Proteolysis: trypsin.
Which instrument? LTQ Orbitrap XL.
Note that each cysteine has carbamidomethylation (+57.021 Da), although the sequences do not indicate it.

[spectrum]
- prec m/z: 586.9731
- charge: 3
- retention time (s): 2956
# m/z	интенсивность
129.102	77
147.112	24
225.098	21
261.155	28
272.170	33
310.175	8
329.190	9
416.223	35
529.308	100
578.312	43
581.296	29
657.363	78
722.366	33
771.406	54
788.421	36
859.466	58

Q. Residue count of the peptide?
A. Residues: 16.

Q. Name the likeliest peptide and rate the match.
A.
- TRASIQNEADNGLKNK, 0.99

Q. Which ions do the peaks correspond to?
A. y1 at 147.112, y2 at 261.155, y7 at 788.421, y8 at 859.466, b3 at 329.190, b4 at 416.223, b5 at 529.308, b6 at 657.363, b7 at 771.406, y1-H2O at 129.102, prec-NH3^3+ at 581.296

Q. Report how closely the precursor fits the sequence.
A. The error is -2.6 ppm, given a calculated m/z of 586.9746.

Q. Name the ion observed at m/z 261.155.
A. The ion observed at m/z 261.155 is y2. It represents the last 2 residues (NK), charge 1+.